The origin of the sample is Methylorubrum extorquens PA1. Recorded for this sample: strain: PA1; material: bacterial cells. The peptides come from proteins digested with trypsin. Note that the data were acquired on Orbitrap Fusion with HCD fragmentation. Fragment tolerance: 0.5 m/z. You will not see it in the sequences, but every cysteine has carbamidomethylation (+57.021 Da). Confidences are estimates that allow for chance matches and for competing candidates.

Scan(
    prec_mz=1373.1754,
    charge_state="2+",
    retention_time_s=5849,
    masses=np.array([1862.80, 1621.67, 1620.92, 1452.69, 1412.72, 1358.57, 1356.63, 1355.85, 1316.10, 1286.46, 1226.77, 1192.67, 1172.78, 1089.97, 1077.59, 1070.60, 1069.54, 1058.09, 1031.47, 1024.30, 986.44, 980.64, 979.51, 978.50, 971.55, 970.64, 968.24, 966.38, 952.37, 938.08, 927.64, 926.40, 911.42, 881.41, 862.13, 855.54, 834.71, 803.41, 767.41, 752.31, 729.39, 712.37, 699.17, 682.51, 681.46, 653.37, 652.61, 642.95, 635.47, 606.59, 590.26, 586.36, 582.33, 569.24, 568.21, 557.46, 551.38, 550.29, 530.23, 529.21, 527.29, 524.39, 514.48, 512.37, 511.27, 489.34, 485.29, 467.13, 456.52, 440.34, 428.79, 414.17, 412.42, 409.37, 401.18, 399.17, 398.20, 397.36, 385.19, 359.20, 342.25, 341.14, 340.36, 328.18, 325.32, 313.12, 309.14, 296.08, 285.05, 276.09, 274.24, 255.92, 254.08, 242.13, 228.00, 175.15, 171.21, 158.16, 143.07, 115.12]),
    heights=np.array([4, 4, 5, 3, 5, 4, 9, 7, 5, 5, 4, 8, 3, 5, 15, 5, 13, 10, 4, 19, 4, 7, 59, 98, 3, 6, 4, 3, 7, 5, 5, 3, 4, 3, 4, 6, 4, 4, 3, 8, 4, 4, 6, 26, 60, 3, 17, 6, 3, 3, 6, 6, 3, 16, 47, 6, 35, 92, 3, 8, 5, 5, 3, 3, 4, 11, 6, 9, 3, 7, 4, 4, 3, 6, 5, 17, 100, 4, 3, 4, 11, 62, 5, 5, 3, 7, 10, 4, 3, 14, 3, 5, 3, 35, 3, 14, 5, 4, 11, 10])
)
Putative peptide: [+43.0058]-VVVGSTLPSSGVTYYDVPNDYNVTR
Probability correct: 0.90
Modifications: carbamylation on the N-terminus
Chemical formula: C121H185N31O42
Share of listed intensity explained: 61%
Cleavages seen: 18 of 24
Protein's organism: Methylorubrum extorquens
Measured neutral mass: 2744.336 Da
Order not shown by the fragments: P8-S9, G11-Y15, N22-V23
Labelled peaks: a1 (115.12) | b1 (143.07) | y1-NH3 (158.16) | y1 (175.15) | b2 (242.13) | y2 (276.09) | a3 (313.12) | b3 (341.14) | b4 (398.20) | b4 isotope (399.17) | b5-H2O (467.13) | b5 (485.29) | y4 (489.34) | b6-H2O (568.21) | b6-H2O isotope (569.24) | b6 (586.36) | y5-NH3 (635.47) | y5 (652.61) | b7-H2O (681.46) | b7-H2O isotope (682.51) | y6 (767.41) | a9 (855.54) | y7 (881.41) | b10-H2O (952.37) | b10 (970.64) | b10 isotope (971.55) | y8 (978.50) | y8 isotope (979.51) | y18^2+ (1024.30) | y9 (1077.59) | y10 (1192.67) | y16 (1862.80)